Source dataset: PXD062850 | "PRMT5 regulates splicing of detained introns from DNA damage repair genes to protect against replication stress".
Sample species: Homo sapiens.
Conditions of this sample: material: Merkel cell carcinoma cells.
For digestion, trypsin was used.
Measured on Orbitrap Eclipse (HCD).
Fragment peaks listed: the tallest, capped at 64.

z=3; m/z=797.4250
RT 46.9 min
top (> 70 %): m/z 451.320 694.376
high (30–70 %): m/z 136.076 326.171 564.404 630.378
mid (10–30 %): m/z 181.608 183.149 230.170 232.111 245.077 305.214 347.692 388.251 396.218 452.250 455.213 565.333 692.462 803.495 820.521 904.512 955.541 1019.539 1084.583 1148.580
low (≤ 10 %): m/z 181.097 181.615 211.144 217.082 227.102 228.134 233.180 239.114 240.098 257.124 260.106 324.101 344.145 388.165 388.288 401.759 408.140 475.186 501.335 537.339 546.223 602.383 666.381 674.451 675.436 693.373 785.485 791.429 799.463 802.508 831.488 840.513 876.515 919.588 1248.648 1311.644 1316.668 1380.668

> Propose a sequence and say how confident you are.
[TMTpro]-M[Oxidation]IEPIDEYC[Carbamidomethyl]VQQLK[TMTpro]
Confidence: 99%

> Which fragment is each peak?
136.08: imm Y, 183.15: internal-PI-CO, 211.14: internal-PI, 217.08: internal-DE-CO, 227.10: internal-EP, 228.13: internal-VQ, 232.11: internal-C[Carbamidomethyl]V-CO, 245.08: internal-DE, 257.12: internal-QQ, 260.11: internal-C[Carbamidomethyl]V, 305.21: intact tag, 324.10: internal-YC[Carbamidomethyl], 326.17: internal-PID, 388.17: internal-C[Carbamidomethyl]VQ, 408.14: internal-DEY, 451.32: y1+, 452.25: b1+, 455.21: internal-EPID, 501.34: b2-CH4SO+, 537.34: a2+, 564.40: y2+, 565.33: b2+, 630.38: b3-CH4SO+, 666.38: a3+, 674.45: y3-H2O+, 675.44: y3-NH3+, 692.46: y3+, 694.38: b3+, 791.43: b4+, 802.51: y4-H2O+, 803.50: y4-NH3+, 820.52: y4+, 840.51: b5-CH4SO+, 876.52: a5+, 904.51: b5+, 919.59: y5+, 955.54: b6-CH4SO+, 1019.54: b6+, 1084.58: b7-CH4SO+, 1148.58: b7+, 1311.64: b8+

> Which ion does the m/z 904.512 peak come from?
m/z 904.512 corresponds to b5+, i.e. the first 5 residues (MIEPI), charge 1+.

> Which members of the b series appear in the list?
b1, b2, b3, b4, b5, b6, b7 and b8.

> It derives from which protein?
Heat shock protein HSP 90-alpha (HSP90AA1, P07900), residues 521 to 534.

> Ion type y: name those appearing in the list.
y1, y2, y3, y4 and y5.